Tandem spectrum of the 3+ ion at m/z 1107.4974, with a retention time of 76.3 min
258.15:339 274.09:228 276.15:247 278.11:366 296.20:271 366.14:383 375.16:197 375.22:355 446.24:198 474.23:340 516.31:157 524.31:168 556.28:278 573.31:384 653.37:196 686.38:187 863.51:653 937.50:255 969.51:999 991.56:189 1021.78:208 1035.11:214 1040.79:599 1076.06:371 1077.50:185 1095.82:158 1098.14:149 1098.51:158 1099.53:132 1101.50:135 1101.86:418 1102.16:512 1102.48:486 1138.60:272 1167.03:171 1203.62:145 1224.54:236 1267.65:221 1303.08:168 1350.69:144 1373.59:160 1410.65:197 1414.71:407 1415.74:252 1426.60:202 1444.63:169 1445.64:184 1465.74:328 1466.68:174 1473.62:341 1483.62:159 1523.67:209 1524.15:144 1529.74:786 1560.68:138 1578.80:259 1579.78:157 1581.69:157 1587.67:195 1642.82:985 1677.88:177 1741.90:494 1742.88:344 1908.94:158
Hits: no confident match
Observed mass: 3319.470 Da

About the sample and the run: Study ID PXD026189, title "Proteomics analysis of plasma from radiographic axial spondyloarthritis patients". The sample was obtained from Homo sapiens. Protease used: trypsin. MS instrument: Q Exactive HF.